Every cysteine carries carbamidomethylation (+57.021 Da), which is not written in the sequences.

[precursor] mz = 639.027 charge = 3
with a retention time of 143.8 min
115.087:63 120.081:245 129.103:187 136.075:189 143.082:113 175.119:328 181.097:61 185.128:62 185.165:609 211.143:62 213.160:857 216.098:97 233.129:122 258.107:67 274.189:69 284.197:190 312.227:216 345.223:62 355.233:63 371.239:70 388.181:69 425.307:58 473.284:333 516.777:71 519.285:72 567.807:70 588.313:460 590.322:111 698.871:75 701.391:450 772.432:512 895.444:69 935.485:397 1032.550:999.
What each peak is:
175.119 y1
274.189 y2
345.223 y3
473.284 y4
588.313 y5
701.391 y6
772.432 y7
935.485 y8
1032.550 y9
516.777 y9 2+
213.160 b2
312.227 b3
425.307 b4
185.165 a2
115.087 int(AA-CO)
143.082 int(AA)
185.128 int(LA)
216.098 int(TN)
284.197 int(VLA)
355.233 int(VLAA)
388.181 int(ATNT)
136.075 imm Y
Leading candidate: VLVLAATNTPYALDQAVR (very high)
Modifications: none
Calculated monoisotopic mass: 1914.0575 Da
Intensity explained: 84%
Backbone bonds with an ion: 12 of 17
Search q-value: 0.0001
Neutral mass: 1914.059 Da

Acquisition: Proteins were subjected to digestion with trypsin. The instrument used was Q Exactive.